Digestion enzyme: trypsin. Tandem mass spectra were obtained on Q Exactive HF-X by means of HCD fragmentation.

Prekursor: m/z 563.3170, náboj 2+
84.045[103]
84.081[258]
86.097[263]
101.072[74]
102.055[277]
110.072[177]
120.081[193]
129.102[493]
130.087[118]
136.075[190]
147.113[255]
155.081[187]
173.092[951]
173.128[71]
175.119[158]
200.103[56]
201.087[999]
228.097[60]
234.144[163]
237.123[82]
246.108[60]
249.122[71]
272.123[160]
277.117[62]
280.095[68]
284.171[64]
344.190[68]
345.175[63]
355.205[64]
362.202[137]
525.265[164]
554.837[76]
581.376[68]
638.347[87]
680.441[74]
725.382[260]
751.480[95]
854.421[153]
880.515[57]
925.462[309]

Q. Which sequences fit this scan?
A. SGTEAVLIAHK 0.99

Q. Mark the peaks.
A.
m/z 147.11: y1
m/z 284.17: y2
m/z 355.21: y3
m/z 581.38: y5
m/z 680.44: y6
m/z 751.48: y7
m/z 880.52: y8
m/z 246.11: b3
m/z 129.10: y1-H2O
m/z 130.09: y1-NH3
m/z 228.10: b3-H2O
m/z 84.05: imm E-H2O
m/z 84.08: imm K-NH3
m/z 86.10: imm L/I
m/z 102.06: imm E
m/z 110.07: imm H
Probable co-eluting peptide: AEAESLYQSK (2+), giving b2 201.09, y2 234.14, b3 272.12, y3 362.20, y4 525.27, y5 638.35, y6 725.38, y7 854.42, y8 925.46